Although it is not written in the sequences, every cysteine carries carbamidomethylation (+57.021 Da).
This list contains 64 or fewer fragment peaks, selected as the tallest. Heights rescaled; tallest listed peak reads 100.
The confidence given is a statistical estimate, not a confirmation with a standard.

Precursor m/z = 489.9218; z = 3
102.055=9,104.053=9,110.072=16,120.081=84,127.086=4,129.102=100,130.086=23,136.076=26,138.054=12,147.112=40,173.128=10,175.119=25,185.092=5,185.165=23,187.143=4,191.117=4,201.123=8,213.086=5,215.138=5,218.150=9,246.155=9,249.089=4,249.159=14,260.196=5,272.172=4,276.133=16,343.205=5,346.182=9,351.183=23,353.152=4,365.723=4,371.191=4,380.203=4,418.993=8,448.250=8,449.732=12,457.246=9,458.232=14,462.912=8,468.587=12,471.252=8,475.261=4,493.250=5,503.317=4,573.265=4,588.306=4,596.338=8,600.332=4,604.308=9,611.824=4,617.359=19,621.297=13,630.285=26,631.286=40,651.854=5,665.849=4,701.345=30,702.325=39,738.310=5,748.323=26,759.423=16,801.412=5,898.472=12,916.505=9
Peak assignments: [(102.055, "immonium E"), (104.053, "immonium M"), (120.081, "immonium F"), (129.102, "y1-H2O"), (130.086, "y1-NH3"), (147.112, "y1"), (213.086, "b2-CH4SO"), (249.089, "a2"), (260.196, "y2"), (365.723, "y6++"), (468.587, "precursor-CH4SO+++"), (471.252, "int INDK"), (503.317, "y4"), (596.338, "y10++"), (600.332, "y5-NH3"), (617.359, "y5"), (651.854, "y11-H2O++"), (738.310, "b6"), (916.505, "y8")]
Sequence: M(ox)EFKGEINDKLK
Conf.: very high, 99%
Chemical formula: C64H106N16O21S | Mass error: -0.2 ppm | Intensity explained: 40% | Cleavages seen: 7 of 11 | Observed mass: 1466.744 Da | Order not shown by the fragments: M1-E2, F3-K4, G5-E6, D9-K10

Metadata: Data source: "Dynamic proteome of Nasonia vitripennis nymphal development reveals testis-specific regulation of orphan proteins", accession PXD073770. This sample is of Nasonia vitripennis origin. The protease used was trypsin. Instrument of acquisition: Q Exactive HF.